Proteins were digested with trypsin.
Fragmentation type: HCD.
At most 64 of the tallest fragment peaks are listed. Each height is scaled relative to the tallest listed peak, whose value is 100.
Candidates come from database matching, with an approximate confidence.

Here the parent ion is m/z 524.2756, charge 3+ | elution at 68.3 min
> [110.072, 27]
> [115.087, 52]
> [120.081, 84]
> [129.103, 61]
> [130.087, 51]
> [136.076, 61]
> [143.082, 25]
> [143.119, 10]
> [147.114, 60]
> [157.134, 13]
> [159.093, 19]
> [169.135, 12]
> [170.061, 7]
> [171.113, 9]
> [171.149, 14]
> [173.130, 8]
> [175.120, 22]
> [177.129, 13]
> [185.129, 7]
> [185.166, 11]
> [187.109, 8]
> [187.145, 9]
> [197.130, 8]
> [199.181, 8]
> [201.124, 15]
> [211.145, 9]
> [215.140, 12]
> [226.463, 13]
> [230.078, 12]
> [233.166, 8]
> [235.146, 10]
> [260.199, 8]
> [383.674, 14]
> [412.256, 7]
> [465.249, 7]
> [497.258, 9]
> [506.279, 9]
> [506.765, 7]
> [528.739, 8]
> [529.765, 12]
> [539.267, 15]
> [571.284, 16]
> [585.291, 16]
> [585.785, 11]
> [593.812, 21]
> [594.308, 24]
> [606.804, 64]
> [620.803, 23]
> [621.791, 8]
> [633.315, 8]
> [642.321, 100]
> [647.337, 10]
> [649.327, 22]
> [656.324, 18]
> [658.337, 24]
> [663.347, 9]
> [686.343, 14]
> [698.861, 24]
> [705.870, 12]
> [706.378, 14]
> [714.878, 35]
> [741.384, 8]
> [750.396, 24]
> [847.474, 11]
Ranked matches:
- AALEGLNSIIGYAIK plus a calcium ion in place of two protons (+37.947 Da), site not determined	low, 40%
- something else	low, 60%
Measured neutral mass: 1569.805 Da
Peak assignments:
- a2+, 115.087
- y1-H2O+, 129.103
- y1-NH3+, 130.087
- Imm-Y, 136.076
- b2+, 143.082
- y1+, 147.114
- y2+, 260.199
- y12-H2O++, 649.327
- y12++, 658.337
- y13-H2O++, 705.870
- y13++, 714.878
- y14++, 750.396